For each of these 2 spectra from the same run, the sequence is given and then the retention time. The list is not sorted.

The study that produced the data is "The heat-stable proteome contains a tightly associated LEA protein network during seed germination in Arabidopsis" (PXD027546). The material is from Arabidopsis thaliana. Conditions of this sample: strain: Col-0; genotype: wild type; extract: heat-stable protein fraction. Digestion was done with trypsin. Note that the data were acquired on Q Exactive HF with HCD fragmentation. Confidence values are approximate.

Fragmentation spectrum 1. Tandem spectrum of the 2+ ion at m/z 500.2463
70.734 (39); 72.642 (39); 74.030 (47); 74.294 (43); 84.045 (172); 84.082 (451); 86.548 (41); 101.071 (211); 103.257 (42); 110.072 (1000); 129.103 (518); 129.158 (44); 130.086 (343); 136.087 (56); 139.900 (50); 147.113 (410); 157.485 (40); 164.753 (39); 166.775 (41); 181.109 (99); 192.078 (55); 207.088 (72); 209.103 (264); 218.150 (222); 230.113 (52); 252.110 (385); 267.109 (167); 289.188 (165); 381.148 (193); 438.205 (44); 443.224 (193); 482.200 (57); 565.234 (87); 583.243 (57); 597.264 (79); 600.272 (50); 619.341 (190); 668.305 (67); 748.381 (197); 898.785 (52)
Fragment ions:
mz,ion
147.113,y1
218.150,y2
289.188,y3
619.341,y6
748.381,y7
443.224,y8++
252.110,b2
381.148,b3
482.200,b4
583.243,b5
129.103,y1-H2O
130.086,y1-NH3
565.234,b5-H2O
230.113,internal TQ
267.109,internal HE
84.045,immonium E-H2O
84.082,immonium K-NH3
101.071,immonium Q
110.072,immonium H
Candidates, best first:
1) [+43.0058]-AHETTQAAK [90%]
Recorded at 1.5 min

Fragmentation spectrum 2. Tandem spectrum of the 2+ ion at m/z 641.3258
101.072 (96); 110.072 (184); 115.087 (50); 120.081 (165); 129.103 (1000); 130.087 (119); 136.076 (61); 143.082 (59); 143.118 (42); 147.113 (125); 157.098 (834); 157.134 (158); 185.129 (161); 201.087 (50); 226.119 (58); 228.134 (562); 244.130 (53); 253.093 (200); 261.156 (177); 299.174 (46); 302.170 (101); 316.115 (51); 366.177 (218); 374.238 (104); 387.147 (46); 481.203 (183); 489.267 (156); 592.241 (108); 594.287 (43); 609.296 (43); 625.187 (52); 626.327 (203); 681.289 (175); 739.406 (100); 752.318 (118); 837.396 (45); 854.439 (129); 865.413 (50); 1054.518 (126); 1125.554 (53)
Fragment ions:
mz,ion
147.113,y1
261.156,y2
374.238,y3
489.267,y4
626.327,y5
739.406,y6
854.439,y7
1054.518,y9
1125.554,y10
157.098,b1
228.134,b2
299.174,b3
130.087,y1-NH3
244.130,y2-NH3
609.296,y5-NH3
129.103,a1
115.087,internal AA-CO
143.082,internal AA
201.087,internal AE
253.093,internal HD
316.115,internal AED
366.177,internal DLH
481.203,internal DLHD
110.072,immonium H
Candidates, best first:
1) [+43.0058]-LAAEDLHDINK [90%]
Recorded at 48.4 min